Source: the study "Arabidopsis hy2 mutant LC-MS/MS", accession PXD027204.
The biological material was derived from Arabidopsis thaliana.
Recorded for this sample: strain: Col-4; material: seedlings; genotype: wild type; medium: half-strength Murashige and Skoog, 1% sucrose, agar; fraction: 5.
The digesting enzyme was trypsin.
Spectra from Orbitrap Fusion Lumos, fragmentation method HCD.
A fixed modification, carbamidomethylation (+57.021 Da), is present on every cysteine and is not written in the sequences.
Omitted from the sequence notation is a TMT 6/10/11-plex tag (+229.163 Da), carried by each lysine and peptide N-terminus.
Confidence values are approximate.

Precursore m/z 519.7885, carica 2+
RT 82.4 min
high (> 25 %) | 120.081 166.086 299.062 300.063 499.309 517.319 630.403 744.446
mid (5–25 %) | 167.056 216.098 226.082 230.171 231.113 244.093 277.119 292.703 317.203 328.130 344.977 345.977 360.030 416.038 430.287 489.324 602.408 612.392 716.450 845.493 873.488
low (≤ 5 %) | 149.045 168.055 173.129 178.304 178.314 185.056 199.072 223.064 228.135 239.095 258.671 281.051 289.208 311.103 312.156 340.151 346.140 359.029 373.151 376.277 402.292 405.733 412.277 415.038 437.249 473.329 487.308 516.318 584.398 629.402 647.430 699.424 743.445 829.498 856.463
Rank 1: SLSINEF (99%)
Chemical formula: C44[13C]4H76N9[15N]O15
Calculated monoisotopic mass: 1037.5596 Da
Error: +2.7 ppm
Share of listed intensity explained: 70%
Measured neutral mass: 1037.562 Da
Fragment assignments:
* 166.086 = y1
* 317.203 = b1
* 430.287 = b2
* 517.319 = b3
* 630.403 = b4
* 744.446 = b5
* 873.488 = b6
* 277.119 = y2-H2O
* 412.277 = b2-H2O
* 499.309 = b3-H2O
* 612.392 = b4-H2O
* 856.463 = b6-NH3
* 289.208 = a1
* 402.292 = a2
* 489.324 = a3
* 602.408 = a4
* 716.450 = a5
* 845.493 = a6
* 216.098 = internal NE-CO
* 226.082 = internal NE-H2O
* 228.135 = internal IN
* 244.093 = internal NE
* 120.081 = imm. F
* 230.171 = cleaved tag